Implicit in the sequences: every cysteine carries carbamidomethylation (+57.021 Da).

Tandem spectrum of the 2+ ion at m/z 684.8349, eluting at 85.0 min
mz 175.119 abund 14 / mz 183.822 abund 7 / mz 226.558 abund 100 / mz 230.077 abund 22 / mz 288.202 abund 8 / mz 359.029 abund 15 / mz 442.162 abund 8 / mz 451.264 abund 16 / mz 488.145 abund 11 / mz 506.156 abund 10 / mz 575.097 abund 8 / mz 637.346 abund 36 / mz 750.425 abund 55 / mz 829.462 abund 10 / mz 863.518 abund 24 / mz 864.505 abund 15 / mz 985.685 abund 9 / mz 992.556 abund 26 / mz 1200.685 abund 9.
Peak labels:
175.12 → y1 +R
288.20 → y2 +I
451.26 → y3 +Y
637.35 → y4 +W
750.43 → y5 +I
863.52 → y6 +I
992.56 → y7 +E
230.08 → b3 +DGG
506.16 → b5 +M[Oxidation]E
488.15 → b5-H2O
Possible sequences:
* DGGM[Oxidation]EIIWYIR | 0.99
Elemental formula: C62H93N15O18S
Precursor error: +0.6 ppm
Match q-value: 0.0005
Source protein: Peptide/nickel transport system substrate-binding protein (SAMN02745226_00411, A0A1M7S0N2)
Residues: 95-105
Species: Fervidobacterium gondwanense
Order not shown by the fragments: D1-G3

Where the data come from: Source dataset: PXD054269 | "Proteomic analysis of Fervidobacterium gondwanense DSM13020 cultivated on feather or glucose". The biological material was derived from Fervidobacterium gondwanense DSM 13020. Sample conditions: strain: DSM 13020; genome: CP126501. The digest was prepared with trypsin. Note that the instrument was Orbitrap Exploris 480.